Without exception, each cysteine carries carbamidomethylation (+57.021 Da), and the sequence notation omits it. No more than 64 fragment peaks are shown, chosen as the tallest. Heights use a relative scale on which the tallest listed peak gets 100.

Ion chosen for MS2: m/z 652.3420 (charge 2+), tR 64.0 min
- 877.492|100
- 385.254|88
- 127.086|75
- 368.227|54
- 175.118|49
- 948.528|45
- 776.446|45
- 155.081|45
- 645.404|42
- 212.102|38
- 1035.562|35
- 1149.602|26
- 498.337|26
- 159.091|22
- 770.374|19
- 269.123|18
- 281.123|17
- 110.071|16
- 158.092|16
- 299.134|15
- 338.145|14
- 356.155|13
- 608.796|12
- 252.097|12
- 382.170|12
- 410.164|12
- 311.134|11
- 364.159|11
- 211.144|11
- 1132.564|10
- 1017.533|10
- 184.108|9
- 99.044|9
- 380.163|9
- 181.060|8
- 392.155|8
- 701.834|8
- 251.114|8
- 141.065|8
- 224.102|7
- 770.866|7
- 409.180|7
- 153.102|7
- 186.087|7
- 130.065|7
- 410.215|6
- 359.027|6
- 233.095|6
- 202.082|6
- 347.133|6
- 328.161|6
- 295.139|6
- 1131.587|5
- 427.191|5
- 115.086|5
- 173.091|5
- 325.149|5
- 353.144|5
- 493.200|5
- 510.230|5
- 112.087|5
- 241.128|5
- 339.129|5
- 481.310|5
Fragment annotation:
- 175.118: y(1) +R
- 385.254: y(3) +PL
- 498.337: y(4) +I
- 645.404: y(5) +F
- 776.446: y(6) +M
- 877.492: y(7) +T
- 948.528: y(8) +A
- 1035.562: y(9) +S
- 1149.602: y(10) +N
- 155.081: b(2) +GP
- 269.123: b(3) +N
- 356.155: b(4) +S
- 427.191: b(5) +A
- 158.092: y(1)-NH3
- 368.227: y(3)-NH3
- 481.310: y(4)-NH3
- 1131.587: y(10)-H2O
- 251.114: b(3)-H2O
- 252.097: b(3)-NH3
- 338.145: b(4)-H2O
- 339.129: b(4)-NH3
- 409.180: b(5)-H2O
- 410.164: b(5)-NH3
- 510.230: b(6)-H2O
- 127.086: a(2)
- 241.128: a(3)
- 328.161: a(4)
- 173.091: internal AT
- 184.108: internal PN-CO
- 202.082: internal NS
- 211.144: internal IP
- 212.102: internal PN
- 233.095: internal TM
- 281.123: internal PNS-H2O
- 299.134: internal PNS
- 380.163: internal TMF
- 112.087: Imm-R-NH3
Leading candidate: GPNSATMFIPLR [99%]
Formula: C58H94N16O16S; Calculated mass: 1302.6754 Da; Share of listed intensity explained: 78%; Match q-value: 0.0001; Observed mass: 1302.669 Da

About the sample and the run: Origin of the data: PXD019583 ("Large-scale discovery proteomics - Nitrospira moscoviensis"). The sample originates from Nitrospira moscoviensis. The sample: run type: fraction series; strain: M-1; genome: NZ_CP011801.1; material: cells; medium: NOB mineral salts medium with nitrite; setting: membrane bioreactor, steady state; extract: soluble protein fraction, high pH reversed-phase fractionated; fraction: high pH fraction 7. Enzyme: trypsin. Spectra were acquired on Q Exactive.